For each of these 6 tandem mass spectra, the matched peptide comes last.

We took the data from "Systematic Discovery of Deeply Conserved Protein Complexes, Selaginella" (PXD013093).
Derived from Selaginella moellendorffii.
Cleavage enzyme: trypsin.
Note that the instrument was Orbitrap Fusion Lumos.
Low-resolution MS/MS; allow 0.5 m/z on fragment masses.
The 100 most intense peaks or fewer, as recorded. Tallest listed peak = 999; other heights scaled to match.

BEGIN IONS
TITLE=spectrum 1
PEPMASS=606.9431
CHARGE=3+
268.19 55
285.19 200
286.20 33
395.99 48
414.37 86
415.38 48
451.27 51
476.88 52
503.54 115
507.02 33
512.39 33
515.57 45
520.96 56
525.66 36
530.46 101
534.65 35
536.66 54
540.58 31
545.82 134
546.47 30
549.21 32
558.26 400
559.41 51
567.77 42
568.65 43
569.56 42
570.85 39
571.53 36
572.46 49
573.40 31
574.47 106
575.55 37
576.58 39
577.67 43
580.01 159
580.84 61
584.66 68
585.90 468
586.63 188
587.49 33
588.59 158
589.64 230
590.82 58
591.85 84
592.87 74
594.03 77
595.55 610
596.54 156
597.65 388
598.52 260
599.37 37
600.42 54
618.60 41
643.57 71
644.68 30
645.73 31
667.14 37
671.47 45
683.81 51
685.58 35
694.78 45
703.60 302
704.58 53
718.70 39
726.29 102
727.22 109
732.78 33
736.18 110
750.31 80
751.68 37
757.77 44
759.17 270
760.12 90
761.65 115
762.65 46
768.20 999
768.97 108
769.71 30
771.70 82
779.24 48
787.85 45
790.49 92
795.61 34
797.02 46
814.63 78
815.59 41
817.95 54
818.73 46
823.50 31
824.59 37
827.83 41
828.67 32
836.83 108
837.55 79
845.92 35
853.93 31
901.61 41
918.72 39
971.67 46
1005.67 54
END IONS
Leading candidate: FHEGLTESQM[Oxidation]IDHMK
Confidence in the match: near certain
Runners-up: none
Modifications: oxidation on M10; Explained intensity: 32%; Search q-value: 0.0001
Assignments:
| m/z | ion |
|---|---|
| 530.46 | y4 |
| 643.57 | y5 +I |
| 790.49 | y6 +M[Oxidation] |
| 1005.67 | y8 +SQ |
| 503.54 | y8²⁺ |
| 703.60 | y12²⁺ |
| 768.20 | y13²⁺ +E |
| 558.26 | y14³⁺ +H |
| 285.19 | b2 +FH |
| 414.37 | b3 +E |
| 771.70 | b13²⁺ |
| 759.17 | y13-H2O²⁺ |
| 580.01 | b10-H2O²⁺ |
| 836.83 | y14²⁺ or b14²⁺ |
| 644.68 | y5+i |

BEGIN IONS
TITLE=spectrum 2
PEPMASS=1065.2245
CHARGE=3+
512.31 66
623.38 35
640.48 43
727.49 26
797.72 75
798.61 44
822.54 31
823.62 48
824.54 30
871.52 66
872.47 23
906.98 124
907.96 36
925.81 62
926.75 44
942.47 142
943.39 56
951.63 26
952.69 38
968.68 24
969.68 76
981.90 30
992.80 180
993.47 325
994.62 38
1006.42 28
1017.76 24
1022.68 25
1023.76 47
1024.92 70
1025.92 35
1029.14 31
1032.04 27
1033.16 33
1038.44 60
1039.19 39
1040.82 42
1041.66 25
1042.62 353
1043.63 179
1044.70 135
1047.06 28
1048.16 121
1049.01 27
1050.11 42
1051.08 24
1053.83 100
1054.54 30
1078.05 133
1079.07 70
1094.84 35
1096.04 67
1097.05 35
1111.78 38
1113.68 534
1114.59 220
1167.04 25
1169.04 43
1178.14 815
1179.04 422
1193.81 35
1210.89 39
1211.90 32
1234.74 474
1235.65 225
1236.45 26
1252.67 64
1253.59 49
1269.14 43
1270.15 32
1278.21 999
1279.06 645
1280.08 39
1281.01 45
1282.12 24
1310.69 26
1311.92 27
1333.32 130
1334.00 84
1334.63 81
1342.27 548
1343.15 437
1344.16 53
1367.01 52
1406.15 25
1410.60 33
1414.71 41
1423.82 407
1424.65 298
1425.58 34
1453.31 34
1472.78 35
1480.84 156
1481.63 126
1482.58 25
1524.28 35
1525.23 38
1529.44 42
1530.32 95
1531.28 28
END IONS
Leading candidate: M[Oxidation]SNYQSLEAAVTAAAEFLNAAVKPVLVAGNK
Confidence in the match: near certain
Runners-up: none
Modifications: oxidation on M1; Explained intensity: 22%; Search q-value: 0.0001
Assignments:
| m/z | ion |
|---|---|
| 906.98 | y18²⁺ |
| 942.47 | y19²⁺ +A |
| 992.80 | y20²⁺ +T |
| 1078.05 | y22²⁺ +AV |
| 1178.14 | y24²⁺ +EA |
| 1278.21 | y26²⁺ +SL |
| 512.31 | b4 |

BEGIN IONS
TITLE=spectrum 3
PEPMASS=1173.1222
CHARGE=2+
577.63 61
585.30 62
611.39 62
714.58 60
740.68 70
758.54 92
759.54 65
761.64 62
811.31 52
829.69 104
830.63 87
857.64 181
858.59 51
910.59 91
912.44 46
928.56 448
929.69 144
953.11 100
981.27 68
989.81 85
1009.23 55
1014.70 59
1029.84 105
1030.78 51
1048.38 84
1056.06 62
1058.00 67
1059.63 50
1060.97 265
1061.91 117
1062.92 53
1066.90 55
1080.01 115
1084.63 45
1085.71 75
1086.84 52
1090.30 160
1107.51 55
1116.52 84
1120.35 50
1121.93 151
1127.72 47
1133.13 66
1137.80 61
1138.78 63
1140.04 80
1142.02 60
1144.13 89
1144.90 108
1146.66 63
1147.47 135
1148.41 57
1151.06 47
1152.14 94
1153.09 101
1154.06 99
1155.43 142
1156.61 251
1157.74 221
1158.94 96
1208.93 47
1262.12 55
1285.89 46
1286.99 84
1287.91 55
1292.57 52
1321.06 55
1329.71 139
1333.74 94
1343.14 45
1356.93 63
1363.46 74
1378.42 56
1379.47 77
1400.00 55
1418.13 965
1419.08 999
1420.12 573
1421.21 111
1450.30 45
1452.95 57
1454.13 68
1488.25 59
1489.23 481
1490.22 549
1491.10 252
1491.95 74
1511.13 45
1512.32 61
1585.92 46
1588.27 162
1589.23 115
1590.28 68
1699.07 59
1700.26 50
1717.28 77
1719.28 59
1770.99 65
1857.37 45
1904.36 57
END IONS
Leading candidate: EVDVWEVAPLFADLLASTTIR
Confidence in the match: near certain
Runners-up: none
Modifications: none; Explained intensity: 46%; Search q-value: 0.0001
Assignments:
| m/z | ion |
|---|---|
| 577.63 | y5 |
| 761.64 | y7 +LA |
| 989.81 | y9 +DL |
| 1060.97 | y10 +A |
| 1321.06 | y12 +LF |
| 1418.13 | y13 +P |
| 1489.23 | y14 +A |
| 1588.27 | y15 +V |
| 1717.28 | y16 +E |
| 758.54 | b6 |
| 857.64 | b7 +V |
| 928.56 | b8 +A |
| 1138.78 | b10 +PL |
| 1285.89 | b11 +F |
| 1356.93 | b12 +A |
| 1400.00 | y13-H2O |
| 740.68 | b6-H2O |
| 910.59 | b8-H2O |
| 1454.13 | b13-H2O |
| 829.69 | a7 |
| 858.59 | b7+i |
| 929.69 | b8+i |
| 1061.91 | y10+i |
| 1419.08 | y13+i |
| 1490.22 | y14+i |
| 1589.23 | y15+i |

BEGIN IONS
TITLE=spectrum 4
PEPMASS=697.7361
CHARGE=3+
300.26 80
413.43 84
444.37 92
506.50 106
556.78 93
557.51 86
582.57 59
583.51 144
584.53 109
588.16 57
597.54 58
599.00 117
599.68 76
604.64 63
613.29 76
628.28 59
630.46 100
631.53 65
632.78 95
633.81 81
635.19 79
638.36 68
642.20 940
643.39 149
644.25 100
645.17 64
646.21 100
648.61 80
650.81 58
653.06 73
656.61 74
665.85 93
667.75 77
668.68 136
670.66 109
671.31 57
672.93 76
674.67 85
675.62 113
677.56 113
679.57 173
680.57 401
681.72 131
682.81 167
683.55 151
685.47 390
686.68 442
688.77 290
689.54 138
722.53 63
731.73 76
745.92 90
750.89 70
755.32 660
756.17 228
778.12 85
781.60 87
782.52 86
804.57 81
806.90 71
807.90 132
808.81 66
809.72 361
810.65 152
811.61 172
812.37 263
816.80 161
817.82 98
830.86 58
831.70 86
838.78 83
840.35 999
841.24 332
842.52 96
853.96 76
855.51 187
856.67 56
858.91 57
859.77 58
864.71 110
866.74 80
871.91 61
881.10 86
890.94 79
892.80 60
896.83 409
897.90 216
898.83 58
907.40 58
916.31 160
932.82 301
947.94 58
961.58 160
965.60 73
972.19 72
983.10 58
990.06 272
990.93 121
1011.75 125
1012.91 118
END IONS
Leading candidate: LGELGIILGLTPMEIGTVHK
Confidence in the match: very likely
Runners-up: none
Modifications: none; Explained intensity: 28%; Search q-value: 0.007
Assignments:
| m/z | ion |
|---|---|
| 556.78 | y10²⁺ |
| 613.29 | y11²⁺ +L |
| 642.20 | y12²⁺ +G |
| 755.32 | y14²⁺ +IL |
| 811.61 | y15²⁺ +I |
| 840.35 | y16²⁺ +G |
| 896.83 | y17²⁺ +L |
| 300.26 | b3 +LGE |
| 809.72 | b8 |
| 804.57 | b16²⁺ |
| 810.65 | b8+i |

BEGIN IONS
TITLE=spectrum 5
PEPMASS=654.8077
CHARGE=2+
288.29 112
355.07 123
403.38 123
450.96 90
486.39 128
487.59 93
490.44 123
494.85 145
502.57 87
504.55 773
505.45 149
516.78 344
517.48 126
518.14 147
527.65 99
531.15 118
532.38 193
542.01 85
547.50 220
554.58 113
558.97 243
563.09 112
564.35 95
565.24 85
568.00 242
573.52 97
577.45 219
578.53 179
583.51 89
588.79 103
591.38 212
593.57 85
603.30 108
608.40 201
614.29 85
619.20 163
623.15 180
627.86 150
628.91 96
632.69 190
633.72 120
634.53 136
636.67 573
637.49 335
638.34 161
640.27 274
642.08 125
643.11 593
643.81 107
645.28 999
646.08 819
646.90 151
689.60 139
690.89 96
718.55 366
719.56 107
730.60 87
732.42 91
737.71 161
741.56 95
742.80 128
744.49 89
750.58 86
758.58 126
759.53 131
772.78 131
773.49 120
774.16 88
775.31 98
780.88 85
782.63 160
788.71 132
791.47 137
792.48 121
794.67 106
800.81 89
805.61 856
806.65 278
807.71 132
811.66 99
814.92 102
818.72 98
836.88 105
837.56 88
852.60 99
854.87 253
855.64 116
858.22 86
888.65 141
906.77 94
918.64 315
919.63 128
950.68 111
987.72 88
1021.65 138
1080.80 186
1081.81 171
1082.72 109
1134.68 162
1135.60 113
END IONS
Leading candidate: SSSELSWEDLR
Confidence in the match: near certain
Runners-up: none
Modifications: none; Explained intensity: 23%; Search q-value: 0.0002
Assignments:
| m/z | ion |
|---|---|
| 288.29 | y2 +LR |
| 403.38 | y3 +D |
| 532.38 | y4 +E |
| 718.55 | y5 +W |
| 805.61 | y6 +S |
| 918.64 | y7 +L |
| 504.55 | b5 |
| 591.38 | b6 +S |
| 1021.65 | b9 +WED |
| 486.39 | b5-H2O |
| 759.53 | b7-H2O |
| 1134.68 | y9 or b10 |
| 505.45 | b5+i |
| 719.56 | y5+i |
| 806.65 | y6+i |
| 919.63 | y7+i |

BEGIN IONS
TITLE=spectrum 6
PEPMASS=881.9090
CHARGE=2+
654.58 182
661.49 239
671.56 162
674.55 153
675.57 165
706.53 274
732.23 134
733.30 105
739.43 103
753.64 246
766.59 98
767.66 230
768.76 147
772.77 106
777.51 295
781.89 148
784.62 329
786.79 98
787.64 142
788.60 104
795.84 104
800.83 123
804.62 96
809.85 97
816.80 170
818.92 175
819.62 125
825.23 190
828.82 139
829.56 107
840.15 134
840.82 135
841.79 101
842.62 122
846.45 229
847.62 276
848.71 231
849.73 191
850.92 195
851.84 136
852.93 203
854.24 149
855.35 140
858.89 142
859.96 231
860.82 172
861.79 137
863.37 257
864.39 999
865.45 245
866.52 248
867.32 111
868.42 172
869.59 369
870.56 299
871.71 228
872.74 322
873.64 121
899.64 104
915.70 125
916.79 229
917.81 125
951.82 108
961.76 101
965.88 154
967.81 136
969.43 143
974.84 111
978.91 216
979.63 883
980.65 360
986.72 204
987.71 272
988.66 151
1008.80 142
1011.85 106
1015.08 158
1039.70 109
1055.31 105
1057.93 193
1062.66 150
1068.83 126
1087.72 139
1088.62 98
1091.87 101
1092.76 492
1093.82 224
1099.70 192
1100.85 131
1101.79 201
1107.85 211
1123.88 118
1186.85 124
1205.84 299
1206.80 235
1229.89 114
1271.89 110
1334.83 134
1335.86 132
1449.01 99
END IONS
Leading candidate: SNVQELIDSAETDDAR
Confidence in the match: near certain
Runners-up: none
Modifications: none; Explained intensity: 35%; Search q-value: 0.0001
Assignments:
| m/z | ion |
|---|---|
| 706.53 | y6 |
| 777.51 | y7 +A |
| 864.39 | y8 +S |
| 979.63 | y9 +D |
| 1092.76 | y10 +I |
| 1205.84 | y11 +L |
| 1334.83 | y12 +E |
| 671.56 | b6 |
| 784.62 | b7 +I |
| 899.64 | b8 +D |
| 986.72 | b9 +S |
| 1186.85 | b11 +AE |
| 654.58 | b6-NH3 |
| 766.59 | b7-H2O |
| 767.66 | b7-NH3 |
| 1039.70 | b10-H2O |
| 872.74 | prec-H2O²⁺ |
| 768.76 | b7-NH3+i |
| 865.45 | y8+i |
| 980.65 | y9+i |
| 1093.82 | y10+i |
| 1206.80 | y11+i |
| 1335.86 | y12+i |